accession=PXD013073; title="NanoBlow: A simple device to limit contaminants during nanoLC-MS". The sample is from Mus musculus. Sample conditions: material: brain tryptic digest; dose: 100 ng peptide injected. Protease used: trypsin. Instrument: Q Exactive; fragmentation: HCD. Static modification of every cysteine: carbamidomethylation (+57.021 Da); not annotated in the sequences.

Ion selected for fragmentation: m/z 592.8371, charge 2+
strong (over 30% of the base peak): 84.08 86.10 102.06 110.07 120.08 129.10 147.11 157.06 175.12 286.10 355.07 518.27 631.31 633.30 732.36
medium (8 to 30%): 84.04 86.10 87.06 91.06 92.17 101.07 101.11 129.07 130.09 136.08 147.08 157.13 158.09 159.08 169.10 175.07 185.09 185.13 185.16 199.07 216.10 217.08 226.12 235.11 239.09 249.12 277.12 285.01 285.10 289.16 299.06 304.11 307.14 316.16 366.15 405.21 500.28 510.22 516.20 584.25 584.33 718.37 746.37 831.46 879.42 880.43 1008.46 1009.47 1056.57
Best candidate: KGPALAIQSGDK - good
Modifications: none | Bonds covered: 5 of 11
Annotation:
84.04 → immonium Q-NH3
84.08 → immonium K-NH3
86.10 → immonium L/I
101.07 → immonium Q
101.11 → a_1
129.10 → y_1-H2O
130.09 → y_1-NH3
147.11 → y_1
169.10 → b_2-NH3
500.28 → y_10++
718.37 → y_7
831.46 → y_8
1056.57 → y_11